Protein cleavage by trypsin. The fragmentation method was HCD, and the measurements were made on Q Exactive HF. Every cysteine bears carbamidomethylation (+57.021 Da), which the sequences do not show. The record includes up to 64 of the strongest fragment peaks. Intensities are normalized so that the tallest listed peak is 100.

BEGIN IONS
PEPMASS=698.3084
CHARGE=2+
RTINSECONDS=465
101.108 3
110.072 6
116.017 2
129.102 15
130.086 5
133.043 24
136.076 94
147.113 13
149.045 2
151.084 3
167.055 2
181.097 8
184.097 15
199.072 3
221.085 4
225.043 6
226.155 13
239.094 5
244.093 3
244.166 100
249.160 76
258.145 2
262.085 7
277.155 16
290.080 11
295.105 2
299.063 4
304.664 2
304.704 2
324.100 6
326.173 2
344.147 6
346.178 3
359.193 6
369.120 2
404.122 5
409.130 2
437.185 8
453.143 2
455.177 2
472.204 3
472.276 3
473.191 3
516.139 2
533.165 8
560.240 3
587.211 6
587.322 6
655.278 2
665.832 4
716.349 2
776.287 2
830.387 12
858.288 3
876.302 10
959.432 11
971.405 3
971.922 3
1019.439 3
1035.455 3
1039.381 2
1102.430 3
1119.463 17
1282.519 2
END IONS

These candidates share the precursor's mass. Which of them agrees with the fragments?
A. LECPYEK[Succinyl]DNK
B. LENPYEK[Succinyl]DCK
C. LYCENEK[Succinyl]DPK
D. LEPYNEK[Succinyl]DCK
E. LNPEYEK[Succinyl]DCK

LYCENEK[Succinyl]DPK, option C.

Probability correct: 99%
Labelled peaks: 244.166 = y2, 136.076 = Y immonium, 249.160 = a2, 133.043 = C(cam) immonium, 1119.463 = y8, 277.155 = b2, 129.102 = y1-H2O, 147.113 = y1, 226.155 = y2-H2O, 830.387 = y6, 290.080 = internal-CE, 959.432 = y7, 533.165 = internal-CENE, 437.185 = b3, 262.085 = internal-CE-CO, 359.193 = y3, 344.147 = internal-K[Succinyl]D, 324.100 = internal-YC, 404.122 = internal-CEN, 130.086 = y1-NH3, 473.191 = internal-EK[Succinyl]D, 472.204 = internal-NEK[Succinyl], 244.093 = internal-EN, 1102.430 = y8-NH3, 101.108 = K immonium, 560.240 = y8 2+, 716.349 = y5, 1282.519 = y9, 455.177 = internal-EK[Succinyl]D-H2O, 453.143 = internal-YCE